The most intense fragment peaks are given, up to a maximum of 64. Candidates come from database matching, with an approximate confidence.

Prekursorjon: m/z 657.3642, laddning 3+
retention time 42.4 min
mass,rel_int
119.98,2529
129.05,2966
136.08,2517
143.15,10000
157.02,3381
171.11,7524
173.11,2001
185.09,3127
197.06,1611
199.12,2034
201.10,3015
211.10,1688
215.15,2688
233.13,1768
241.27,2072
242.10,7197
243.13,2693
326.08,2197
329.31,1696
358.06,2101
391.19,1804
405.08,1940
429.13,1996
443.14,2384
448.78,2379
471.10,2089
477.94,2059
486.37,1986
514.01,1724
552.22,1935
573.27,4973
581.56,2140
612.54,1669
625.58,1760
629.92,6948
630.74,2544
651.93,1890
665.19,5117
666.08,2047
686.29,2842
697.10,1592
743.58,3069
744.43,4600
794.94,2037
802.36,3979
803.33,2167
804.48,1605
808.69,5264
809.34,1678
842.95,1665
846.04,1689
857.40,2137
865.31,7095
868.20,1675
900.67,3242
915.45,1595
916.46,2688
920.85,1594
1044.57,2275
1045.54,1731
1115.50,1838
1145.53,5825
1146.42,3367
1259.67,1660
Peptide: GLALEDIITELHLFVMR
Assignment confidence: secure, 99%
Modifications: none | Theoretical neutral mass: 1969.0707 Da
Ion assignments:
imm F 119.98
a2+ 143.15
y1-H2O+ 157.02
b2+ 171.11
b3+ 242.10
y3+ 405.08
y4+ 552.22
y9++ 573.27
y10++ 629.92
y5+ 665.19
y5+ iso1 666.08
y11++ 686.29
y12++ 743.58
y6+ 802.36
y6+ iso1 803.33
y13++ 808.69
y14++ 865.31
y15++ 900.67
y7+ 915.45
y8+ 1044.57
y8+ iso1 1045.54
y9+ 1145.53
y9+ iso1 1146.42

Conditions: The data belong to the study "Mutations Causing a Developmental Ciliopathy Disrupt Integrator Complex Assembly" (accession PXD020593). Species in the dataset: Drosophila melanogaster and Homo sapiens. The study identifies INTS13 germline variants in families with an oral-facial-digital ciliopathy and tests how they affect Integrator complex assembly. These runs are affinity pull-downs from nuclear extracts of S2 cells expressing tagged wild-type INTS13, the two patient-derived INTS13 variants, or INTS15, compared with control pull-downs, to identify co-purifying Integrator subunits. Sample details: strain: S2. The digesting enzyme was trypsin. Measurements were performed with Orbitrap Fusion as the instrument. Fragment m/z values are accurate only to about 0.5.